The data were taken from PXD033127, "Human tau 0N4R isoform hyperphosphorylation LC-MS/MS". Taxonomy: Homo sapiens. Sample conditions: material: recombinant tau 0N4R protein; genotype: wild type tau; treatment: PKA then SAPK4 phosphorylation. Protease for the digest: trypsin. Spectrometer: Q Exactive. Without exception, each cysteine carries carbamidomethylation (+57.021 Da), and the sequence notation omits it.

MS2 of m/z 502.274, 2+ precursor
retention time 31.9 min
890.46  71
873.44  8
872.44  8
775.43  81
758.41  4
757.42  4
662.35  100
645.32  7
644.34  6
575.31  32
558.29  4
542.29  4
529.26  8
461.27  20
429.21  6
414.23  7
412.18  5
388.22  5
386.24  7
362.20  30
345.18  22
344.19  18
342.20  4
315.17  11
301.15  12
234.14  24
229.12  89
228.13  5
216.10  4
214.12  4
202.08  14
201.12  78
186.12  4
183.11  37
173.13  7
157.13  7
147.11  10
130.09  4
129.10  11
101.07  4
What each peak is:
| m/z | ion |
|---|---|
| 147.11 | y1 |
| 234.14 | y2 |
| 362.20 | y3 |
| 461.27 | y4 |
| 575.31 | y5 |
| 662.35 | y6 |
| 775.43 | y7 |
| 388.22 | y7^2 |
| 890.46 | y8 |
| 229.12 | b2 |
| 342.20 | b3 |
| 129.10 | y1-H2O |
| 130.09 | y1-NH3 |
| 344.19 | y3-H2O |
| 345.18 | y3-NH3 |
| 558.29 | y5-NH3 |
| 644.34 | y6-H2O |
| 645.32 | y6-NH3 |
| 757.42 | y7-H2O |
| 758.41 | y7-NH3 |
| 872.44 | y8-H2O |
| 873.44 | y8-NH3 |
| 201.12 | a2 |
| 186.12 | int. NV-CO |
| 202.08 | int. SN |
| 214.12 | int. NV |
| 216.10 | int. QS |
| 228.13 | int. VQ |
| 301.15 | int. SNV |
| 315.17 | int. LSN |
| 414.23 | int. LSNV |
| 429.21 | int. SNVQ |
| 101.07 | immonium Q |
Suggested sequence: LDLSNVQSK
Posterior probability: 99%
Elemental formula: C42H74N12O16 | Monoisotopic mass: 1002.5346 Da | Intensity explained: 90% | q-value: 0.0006 | Taxon: Homo sapiens